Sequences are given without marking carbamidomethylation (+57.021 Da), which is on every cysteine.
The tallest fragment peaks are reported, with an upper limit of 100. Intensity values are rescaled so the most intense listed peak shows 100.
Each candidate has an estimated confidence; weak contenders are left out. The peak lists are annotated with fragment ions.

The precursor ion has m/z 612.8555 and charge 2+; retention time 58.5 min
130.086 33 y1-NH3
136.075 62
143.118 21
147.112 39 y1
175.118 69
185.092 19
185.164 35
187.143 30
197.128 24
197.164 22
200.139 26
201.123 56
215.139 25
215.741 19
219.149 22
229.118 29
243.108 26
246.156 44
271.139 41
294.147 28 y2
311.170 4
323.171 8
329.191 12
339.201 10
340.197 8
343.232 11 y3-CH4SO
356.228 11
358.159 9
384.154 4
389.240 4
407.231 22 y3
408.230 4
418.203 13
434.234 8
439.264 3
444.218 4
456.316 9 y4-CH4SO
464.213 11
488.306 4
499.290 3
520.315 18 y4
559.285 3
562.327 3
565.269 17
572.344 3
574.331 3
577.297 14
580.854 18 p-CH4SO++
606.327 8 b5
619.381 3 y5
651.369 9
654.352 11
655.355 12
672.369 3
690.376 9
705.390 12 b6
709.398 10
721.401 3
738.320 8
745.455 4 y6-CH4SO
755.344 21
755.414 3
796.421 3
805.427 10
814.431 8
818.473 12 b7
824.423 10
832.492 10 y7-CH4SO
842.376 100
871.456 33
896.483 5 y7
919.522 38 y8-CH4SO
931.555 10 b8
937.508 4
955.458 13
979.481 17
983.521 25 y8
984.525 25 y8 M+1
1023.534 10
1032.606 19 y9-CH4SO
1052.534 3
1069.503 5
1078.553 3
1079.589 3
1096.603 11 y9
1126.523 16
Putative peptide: KLSSW[Trp->Kynurenin]VLLM[Oxidation]K - 0.90
Formula: C56H97N13O15S | Cleavages seen: 8 of 9 | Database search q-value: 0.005 | Measured neutral mass: 1223.696 Da

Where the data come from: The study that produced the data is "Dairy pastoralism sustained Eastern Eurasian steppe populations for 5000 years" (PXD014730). Conditions of this sample: organism: Homo sapiens (ancient); material: dental calculus; extract: demineralized, SP3 protein extraction. Cleaved with trypsin. Run on Q Exactive.